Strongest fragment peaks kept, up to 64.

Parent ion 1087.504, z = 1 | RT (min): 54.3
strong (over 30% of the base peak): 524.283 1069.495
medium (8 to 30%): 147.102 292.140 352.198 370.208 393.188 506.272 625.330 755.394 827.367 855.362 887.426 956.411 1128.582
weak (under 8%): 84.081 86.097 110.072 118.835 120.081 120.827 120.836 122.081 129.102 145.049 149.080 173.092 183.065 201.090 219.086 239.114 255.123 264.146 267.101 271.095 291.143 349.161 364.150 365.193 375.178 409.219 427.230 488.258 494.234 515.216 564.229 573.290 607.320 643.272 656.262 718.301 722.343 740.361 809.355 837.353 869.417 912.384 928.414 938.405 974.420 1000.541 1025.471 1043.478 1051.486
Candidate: AEFDTPGHTL
Est. probability: 99%
Mods: none; Elemental formula: C48H70N12O17; Theoretical neutral mass: 1086.4982 Da; Share of listed intensity explained: 76%; Protein's organism: Homo sapiens; Neutral mass: 1086.497 Da; Order not shown by the fragments: A1-E2
Peaks accounted for:
86.097: imm(L/I)
110.072: imm(H)
120.081: imm(F)
173.092: a2
201.090: b2
239.114: internal HT
292.140: internal PGH
352.198: y3-H2O
364.150: internal FDT
370.208: y3
393.188: internal TPGH
409.219: y4-H2O
427.230: y4
506.272: y5-H2O
524.283: y5
564.229: b5
607.320: y6-H2O
625.330: y6
643.272: b6-H2O
718.301: b7
722.343: y7-H2O
740.361: y7
827.367: a8
837.353: b8-H2O
855.362: b8
869.417: y8-H2O
887.426: y8
928.414: a9
938.405: b9-H2O
956.411: b9
1069.495: precursor-H2O

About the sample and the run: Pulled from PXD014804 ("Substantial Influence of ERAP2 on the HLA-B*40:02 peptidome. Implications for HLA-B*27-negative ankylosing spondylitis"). The sample is from Homo sapiens. Recorded for this sample: strain: HMy2.C1R transfected with HLA-B*40:02; material: B lymphoblastoid cells; extract: HLA class I-bound peptides (W6/32 immunoaffinity, acid elution). The peptides under study were measured in the absence of a protease digestion step. Run on Q Exactive, fragmented with HCD.